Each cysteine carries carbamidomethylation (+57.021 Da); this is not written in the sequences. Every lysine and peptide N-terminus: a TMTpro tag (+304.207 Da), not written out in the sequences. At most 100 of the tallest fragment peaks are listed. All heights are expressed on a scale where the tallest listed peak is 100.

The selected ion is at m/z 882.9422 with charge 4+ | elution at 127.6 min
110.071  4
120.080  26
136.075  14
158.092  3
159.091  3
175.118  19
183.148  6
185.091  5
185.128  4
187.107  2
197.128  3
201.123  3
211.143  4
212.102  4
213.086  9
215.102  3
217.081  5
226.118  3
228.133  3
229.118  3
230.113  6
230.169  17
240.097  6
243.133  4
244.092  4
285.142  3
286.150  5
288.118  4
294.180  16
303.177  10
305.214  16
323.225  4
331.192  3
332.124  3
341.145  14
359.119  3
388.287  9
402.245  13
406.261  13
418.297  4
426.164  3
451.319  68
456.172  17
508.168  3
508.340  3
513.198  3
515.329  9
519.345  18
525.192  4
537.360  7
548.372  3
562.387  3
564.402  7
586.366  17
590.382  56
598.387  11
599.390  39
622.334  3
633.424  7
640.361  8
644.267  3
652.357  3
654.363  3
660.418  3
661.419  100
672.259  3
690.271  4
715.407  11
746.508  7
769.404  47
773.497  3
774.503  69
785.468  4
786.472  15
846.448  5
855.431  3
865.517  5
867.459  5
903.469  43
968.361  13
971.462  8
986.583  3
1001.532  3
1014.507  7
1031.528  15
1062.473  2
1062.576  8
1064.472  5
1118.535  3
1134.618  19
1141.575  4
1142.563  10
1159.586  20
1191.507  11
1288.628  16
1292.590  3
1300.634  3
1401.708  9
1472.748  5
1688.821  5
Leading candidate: TLAALPDQDSFYDVTDALEQQGMEALVQR
How sure: 0.99
PTMs: only the fixed ones | Chemical formula: C147[13C]7H243N37[15N]2O53S | Precursor mass error: -0.5 ppm | Backbone bonds with an ion: 20 of 28 | Source protein: FH1/FH2 domain-containing protein 1 (Fhod1, Q6P9Q4) | Protein positions: 284-312 | Measured neutral mass: 3527.740 Da
Peak assignments:
* 661.419 = b4
* 774.503 = b5
* 590.382 = b3
* 903.469 = y8
* 120.080 = imm. F
* 1159.586 = y10
* 175.118 = y1
* 519.345 = b2
* 456.172 = internal PDQD
* 586.366 = y5
* 1288.628 = y11
* 305.214 = whole tag
* 1031.528 = y9
* 341.145 = internal PDQ
* 136.075 = imm. Y
* 406.261 = b1
* 402.245 = y3
* 715.407 = y6
* 303.177 = y2
* 1142.563 = y10-17
* 1401.708 = y12
* 213.086 = internal PD
* 515.329 = y4
* 1014.507 = y9-17
* 633.424 = a4
* 746.508 = a5
* 183.148 = internal LP-28
* 1472.748 = y13
* 1688.821 = y15
* 286.150 = y2-17
* 846.448 = y7
* 185.091 = internal PD-28
* 217.081 = internal TD
* 690.271 = internal PDQDSF
* 243.133 = internal LE
* 1141.575 = y10-18
* 185.128 = internal LA
* 211.143 = internal LP
* 244.092 = internal DQ
* 288.118 = internal TDA
* 426.164 = internal FYD
* 359.119 = internal DQD
* 562.387 = a3
* 228.133 = internal VQ
* 201.123 = internal VT
* 513.198 = internal DSFY
* 158.092 = y1-17
* 332.124 = internal MEA
* 215.102 = internal DV
* 986.583 = b7
* 187.107 = internal DV-28

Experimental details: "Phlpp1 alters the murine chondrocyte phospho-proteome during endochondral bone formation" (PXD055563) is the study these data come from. Sample organism: Mus musculus. The sample: material: chondrocytes; extract: total protein (unenriched); fraction: 09. enzyme=trypsin. These spectra were measured on Orbitrap Fusion Lumos.